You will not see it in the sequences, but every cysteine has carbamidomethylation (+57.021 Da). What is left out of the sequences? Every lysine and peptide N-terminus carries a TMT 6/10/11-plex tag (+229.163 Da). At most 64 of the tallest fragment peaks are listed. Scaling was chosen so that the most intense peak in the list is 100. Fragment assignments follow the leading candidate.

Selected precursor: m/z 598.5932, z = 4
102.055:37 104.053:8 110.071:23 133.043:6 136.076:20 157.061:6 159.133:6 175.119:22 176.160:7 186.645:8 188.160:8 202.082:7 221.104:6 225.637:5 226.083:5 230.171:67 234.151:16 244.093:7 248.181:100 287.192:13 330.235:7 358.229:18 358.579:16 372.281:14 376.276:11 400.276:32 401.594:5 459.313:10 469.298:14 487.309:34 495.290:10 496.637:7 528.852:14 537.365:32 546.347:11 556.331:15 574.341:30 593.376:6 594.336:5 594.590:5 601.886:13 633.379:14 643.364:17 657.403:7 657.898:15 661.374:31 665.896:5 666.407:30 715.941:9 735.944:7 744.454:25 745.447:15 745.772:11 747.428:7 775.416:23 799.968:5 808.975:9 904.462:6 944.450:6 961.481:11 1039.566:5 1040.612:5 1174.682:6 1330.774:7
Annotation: 175.119 = y(1) +R, 537.365 = y(5)++, 358.579 = y(5)+++, 601.886 = y(6)++ +E, 401.594 = y(6)+++, 666.407 = y(7)++ +E, 715.941 = y(8)++ +V, 744.454 = y(9)++ +G, 496.637 = y(9)+++, 808.975 = y(10)++ +E, 287.192 = b(1) +G, 400.276 = b(2) +I, 487.309 = b(3) +S, 574.341 = b(4) +S, 661.374 = b(5) +S, 775.416 = b(6) +N, 904.462 = b(7) +E, 961.481 = b(8) +G, 528.852 = y(5)-NH3++, 593.376 = y(6)-NH3++, 657.403 = y(7)-H2O++, 657.898 = y(7)-NH3++, 735.944 = y(9)-NH3++, 799.968 = y(10)-H2O++, 469.298 = b(3)-H2O, 556.331 = b(4)-H2O, 643.364 = b(5)-H2O, 944.450 = b(8)-NH3, 372.281 = a(2), 459.313 = a(3), 546.347 = a(4), 633.379 = a(5), 594.336 = precursor-NH3++++, 202.082 = int. SN, 226.083 = int. NE-H2O, 244.093 = int. NE, 102.055 = immonium E, 230.171 = intact tag, 594.590 = precursor-NH3++++ iso1
Proposed sequence: GISSSNEGVEEPSKKR
Posterior probability: 0.99
Chemical formula: C93[13C]12H178N25[15N]3O34
Monoisotopic mass: 2390.3374 Da
Precursor error: +2.6 ppm
Bond coverage: 12 of 15
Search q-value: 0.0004
Source protein: CDKN2A-interacting protein (Cdkn2aip, Q8BI72)
Protein's organism: Mus musculus
Observed mass: 2390.344 Da

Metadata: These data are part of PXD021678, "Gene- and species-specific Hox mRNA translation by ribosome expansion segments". The sample material stems from Mus musculus. The study asks how a stem-loop in the 5' UTR of mouse Hoxa9 mRNA recruits ribosomes through rRNA expansion segment ES9S. RNA-protein complexes were pulled down with 4xS1m-aptamer fusion RNAs (Hoxa9 elements P3 and P4 in C3H/10T1/2 cell lysate; Hoxa9 IRES180 and an unrelated viral IRES in E11.5 embryo lysate) against an aptamer-only control, and quantified by TMT 6plex. Experimental condition: strain: C3H/10T1/2; material: cell lysate; extract: 4xS1m aptamer RNA pulldown, RNase A eluate. Digest: trypsin. Mass spectrometer LTQ Orbitrap Elite, fragmentation HCD.